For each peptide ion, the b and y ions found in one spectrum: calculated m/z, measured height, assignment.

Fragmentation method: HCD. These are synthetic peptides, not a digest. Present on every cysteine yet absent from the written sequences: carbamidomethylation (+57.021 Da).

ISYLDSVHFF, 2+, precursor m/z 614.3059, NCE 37
166.086 [8] [y1]
201.123 [32] [b2]
313.155 [21] [y2]
364.187 [8] [b3]
450.214 [100] [y3]
514.248 [1] [y8 2+]
549.282 [6] [y4]
636.314 [12] [y5]
751.341 [29] [y6]
864.425 [23] [y7]
1027.488 [10] [y8]
1114.520 [16] [y9]

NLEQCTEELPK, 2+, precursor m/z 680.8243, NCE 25
147.113 [2] [y1]
228.134 [57] [b2]
244.166 [54] [y2]
357.177 [31] [b3]
357.250 [13] [y3]
438.710 [4] [y7 2+]
485.235 [7] [b4]
486.292 [8] [y4]
502.740 [6] [y8 2+]
567.261 [12] [y9 2+]
615.335 [7] [y5]
623.803 [11] [y10 2+]
645.266 [2] [b5]
716.383 [20] [y6]
876.413 [41] [y7]
1004.472 [65] [y8]
1117.483 [8] [b9]
1133.514 [100] [y9]

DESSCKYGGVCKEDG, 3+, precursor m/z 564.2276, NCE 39
191.066 [13] [y2]
245.077 [100] [b2]
304.621 [3] [y5 2+]
332.109 [12] [b3]
448.204 [45] [y4]
556.756 [11] [y10 2+]
608.234 [64] [y5]
636.771 [7] [y11 2+]
680.287 [7] [y12 2+]
686.287 [7] [b12 2+]
707.303 [4] [y6]
723.803 [12] [y13 2+]
764.324 [11] [y7]
821.346 [33] [y8]
984.409 [29] [y9]
1112.504 [8] [y10]

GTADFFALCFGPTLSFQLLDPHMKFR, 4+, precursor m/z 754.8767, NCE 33
159.076 [10] [b2]
175.119 [12] [y1]
230.114 [3] [b3]
240.132 [4] [y5 3+]
322.187 [5] [y2]
345.140 [7] [b4]
359.694 [7] [y5 2+]
408.221 [31] [y6 2+]
450.282 [7] [y3]
465.734 [3] [y7 2+]
492.209 [4] [b5]
522.276 [5] [y8 2+]
578.818 [4] [y9 2+]
581.323 [11] [y4]
610.663 [3] [y15 3+]
639.277 [5] [b6]
642.848 [3] [y10 2+]
710.314 [3] [b7]
716.382 [8] [y11 2+]
718.382 [7] [y5]
759.898 [23] [y12 2+]
815.435 [100] [y6]
816.440 [52] [y13 2+]
823.398 [6] [b8]
866.964 [3] [y14 2+]
915.490 [24] [y15 2+]
930.461 [14] [y7]
944.001 [19] [y16 2+]
1017.535 [16] [y17 2+]
1043.546 [15] [y8]
1156.630 [12] [y9]
1284.688 [4] [y10]
1431.757 [5] [y11]
1518.789 [7] [y12]

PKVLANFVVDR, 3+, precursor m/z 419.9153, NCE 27
175.119 [19] [y1]
226.155 [4] [b2]
244.645 [3] [y4 2+]
290.146 [11] [y2]
312.197 [4] [b6 2+]
318.179 [3] [y5 2+]
385.732 [9] [b7 2+]
389.214 [100] [y3]
467.261 [3] [y8 2+]
488.283 [61] [y4]
509.345 [7] [b5]
623.388 [9] [b6]
635.351 [19] [y5]
770.456 [17] [b7]

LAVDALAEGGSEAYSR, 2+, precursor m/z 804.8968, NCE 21
175.119 [5] [y1]
185.128 [16] [b2]
262.151 [24] [y2]
284.197 [9] [b3]
399.224 [18] [b4]
425.214 [19] [y3]
470.261 [41] [b5]
496.251 [14] [y4]
513.728 [1] [y10 2+]
570.270 [1] [y11 2+]
583.345 [50] [b6]
605.789 [2] [y12 2+]
625.294 [11] [y5]
654.382 [35] [b7]
663.302 [3] [y13 2+]
712.326 [15] [y6]
712.836 [20] [y14 2+]
748.355 [2] [y15 2+]
769.348 [34] [y7]
783.425 [38] [b8]
826.369 [100] [y8]
840.446 [14] [b9]
897.468 [7] [b10]
955.412 [68] [y9]
984.500 [4] [b11]
1026.449 [87] [y10]
1113.542 [4] [b12]
1139.533 [27] [y11]
1184.579 [6] [b13]
1210.570 [10] [y12]
1325.597 [14] [y13]
1347.643 [6] [b14]
1424.665 [3] [y14]
1434.675 [1] [b15]

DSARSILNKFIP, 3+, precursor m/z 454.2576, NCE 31
116.071 [100] [y1]
203.066 [5] [b2]
229.155 [2] [y2]
315.664 [2] [b6 2+]
372.206 [3] [b7 2+]
430.204 [4] [b4]
493.275 [4] [b9 2+]
517.237 [11] [b5]
566.809 [33] [b10 2+]
618.361 [2] [y5]
623.351 [13] [b11 2+]
630.321 [23] [b6]
743.405 [16] [b7]
857.448 [19] [b8]
985.543 [11] [b9]
1132.611 [2] [b10]

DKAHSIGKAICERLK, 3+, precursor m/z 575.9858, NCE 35
147.113 [100] [y1]
244.129 [11] [b2]
315.166 [26] [b3]
409.731 [3] [y6 2+]
445.250 [4] [y7 2+]
452.225 [4] [b4]
454.751 [10] [b9 2+]
537.808 [7] [y9 2+]
539.257 [4] [b5]
545.341 [5] [y4]
594.350 [5] [y10 2+]
637.866 [18] [y11 2+]
652.341 [5] [b6]
705.371 [26] [y5]
706.396 [24] [y12 2+]
741.914 [16] [y13 2+]
790.422 [16] [b14 2+]
818.455 [14] [y6]
889.492 [18] [y7]
1074.609 [5] [y9]

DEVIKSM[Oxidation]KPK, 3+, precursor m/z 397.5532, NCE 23
147.113 [4] [y1]
244.166 [3] [y2]
245.077 [33] [b2]
367.715 [13] [y6 2+]
424.257 [33] [y7 2+]
473.791 [100] [y8 2+]
538.313 [5] [y9 2+]
606.328 [6] [y5]
734.423 [4] [y6]

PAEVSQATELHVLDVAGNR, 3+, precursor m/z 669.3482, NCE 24
169.097 [47] [b2]
175.119 [5] [y1]
298.140 [56] [b3]
346.183 [7] [y3]
397.208 [37] [b4]
417.220 [13] [y4]
484.240 [7] [b5]
490.767 [18] [y9 2+]
516.289 [19] [y5]
547.309 [12] [y10 2+]
582.288 [41] [b11 2+]
611.831 [3] [y11 2+]
612.299 [7] [b6]
631.316 [23] [y6]
631.822 [34] [b12 2+]
662.354 [14] [y12 2+]
683.336 [4] [b7]
688.364 [9] [b13 2+]
697.873 [24] [y13 2+]
744.400 [40] [y7]
745.878 [15] [b14 2+]
761.902 [15] [y14 2+]
795.412 [4] [b15 2+]
805.418 [100] [y15 2+]
830.931 [6] [b16 2+]
843.468 [22] [y8]
854.952 [53] [y16 2+]
913.426 [5] [b9]
919.474 [80] [y17 2+]
954.992 [51] [y18 2+]
980.527 [11] [y9]
1026.510 [6] [b10]
1093.611 [4] [y10]

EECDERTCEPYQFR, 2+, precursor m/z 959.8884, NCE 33
175.119 [18] [y1]
259.092 [2] [b2]
322.187 [5] [y2]
419.123 [1] [b3]
450.246 [4] [y3]
534.150 [1] [b4]
613.309 [1] [y4]
628.796 [23] [y9 2+]
653.737 [2] [b10 2+]
693.317 [100] [y10 2+]
710.362 [48] [y5]
750.830 [3] [y11 2+]
799.298 [1] [b12 2+]
819.294 [4] [b6]
830.846 [18] [y12 2+]
839.405 [6] [y6]
895.367 [17] [y13 2+]
920.341 [1] [b7]
999.435 [8] [y7]
1080.372 [3] [b8]
1100.483 [12] [y8]
1209.415 [22] [b9]
1469.531 [2] [b11]